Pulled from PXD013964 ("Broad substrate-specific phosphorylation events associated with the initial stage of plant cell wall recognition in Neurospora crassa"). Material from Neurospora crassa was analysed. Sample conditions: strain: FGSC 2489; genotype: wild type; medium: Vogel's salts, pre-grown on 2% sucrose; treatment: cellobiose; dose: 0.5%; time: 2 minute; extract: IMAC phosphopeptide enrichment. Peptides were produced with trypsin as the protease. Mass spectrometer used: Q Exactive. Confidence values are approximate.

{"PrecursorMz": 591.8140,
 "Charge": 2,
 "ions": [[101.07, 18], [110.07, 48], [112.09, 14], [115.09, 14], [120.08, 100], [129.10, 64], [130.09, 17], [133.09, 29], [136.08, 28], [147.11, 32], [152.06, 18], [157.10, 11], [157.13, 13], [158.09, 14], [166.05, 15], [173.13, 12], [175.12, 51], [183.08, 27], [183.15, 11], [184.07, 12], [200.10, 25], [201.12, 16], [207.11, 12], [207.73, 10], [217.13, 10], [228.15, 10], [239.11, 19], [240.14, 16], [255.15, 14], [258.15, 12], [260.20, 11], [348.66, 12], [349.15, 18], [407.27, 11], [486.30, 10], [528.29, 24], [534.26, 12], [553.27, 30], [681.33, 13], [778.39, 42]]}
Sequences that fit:
  AQGYQVEFLK | 90%
Modified residues: none; Chemical formula: C55H83N13O16; Theoretical neutral mass: 1181.6081 Da; Precursor error: +4.5 ppm; Cleavages seen: 4 of 9; Source protein: 2-oxoglutarate reductase (NCU01439, Q7RWH3); Location: 75-84; Observed mass: 1181.613 Da; Stretches of unproven order: A1-Q2, G3-E7
Annotation:
- 120.08: immonium F
- 129.10: y1-H2O
- 147.11: y1
- 136.08: immonium Y
- 183.08: b2-NH3
- 200.10: b2
- 239.11: b3-H2O
- 101.07: immonium Q
- 349.15: int(QGY)
- 130.09: y1-NH3
- 407.27: y3
- 260.20: y2